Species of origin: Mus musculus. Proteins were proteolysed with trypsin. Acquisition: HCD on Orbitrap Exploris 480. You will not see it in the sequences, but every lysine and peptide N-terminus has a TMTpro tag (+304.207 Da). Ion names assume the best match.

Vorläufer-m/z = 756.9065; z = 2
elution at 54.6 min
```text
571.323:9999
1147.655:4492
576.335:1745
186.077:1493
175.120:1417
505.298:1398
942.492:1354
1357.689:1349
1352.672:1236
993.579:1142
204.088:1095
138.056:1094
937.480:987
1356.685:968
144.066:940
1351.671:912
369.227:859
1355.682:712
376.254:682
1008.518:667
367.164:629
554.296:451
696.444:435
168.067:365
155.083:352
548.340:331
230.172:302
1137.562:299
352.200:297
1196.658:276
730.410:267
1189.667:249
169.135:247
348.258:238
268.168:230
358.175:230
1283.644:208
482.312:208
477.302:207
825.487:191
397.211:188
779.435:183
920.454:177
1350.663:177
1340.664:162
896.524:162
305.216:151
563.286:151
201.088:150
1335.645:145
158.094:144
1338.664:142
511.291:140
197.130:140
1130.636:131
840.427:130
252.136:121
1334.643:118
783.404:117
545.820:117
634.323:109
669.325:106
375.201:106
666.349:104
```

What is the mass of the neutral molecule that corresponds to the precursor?
Subtract 1.00728 from the m/z and multiply the result by 2: 1511.798 Da.

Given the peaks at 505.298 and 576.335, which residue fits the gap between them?
Delta = 71.037; match: alanine (A) (residue mass 71.037).

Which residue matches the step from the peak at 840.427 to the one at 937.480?
Here the gap is 97.053, a match for proline (P) with its residue mass of 97.053.

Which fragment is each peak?
571.323 y5+
576.335 b3+
175.120 y1+
505.298 b2+
942.492 b7+
937.480 y9+
376.254 b1+
1008.518 y10+
367.164 int. PGPD
554.296 y5-NH3+
155.083 int. PG
548.340 a3+
1137.562 y11+
730.410 b5+
169.135 int. PV-CO
348.258 a1+
268.168 int. PVA
358.175 y3-NH3+
477.302 a2+
397.211 int. PVAE
920.454 y9-NH3+
305.216 tag ion
563.286 int. PGPDPV
201.088 int. EA
158.094 y1-NH3+
197.130 int. PV
840.427 y8+
252.136 int. PGP
783.404 y7+
669.325 y6-NH3+
375.201 y3+

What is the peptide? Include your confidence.
AEAPGPDPVAER, near certain

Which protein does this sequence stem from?
Anoctamin-8 (Ano8, Q6PB70), residues 927 to 938.

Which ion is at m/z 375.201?
Ion y3+ is the peak at m/z 375.201: the last 3 residues (AER), charge 1+.

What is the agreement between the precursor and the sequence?
The m/z calculates to 756.9025, so the error is +5.3 ppm.

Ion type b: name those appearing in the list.
b1, b2, b3, b5 and b7.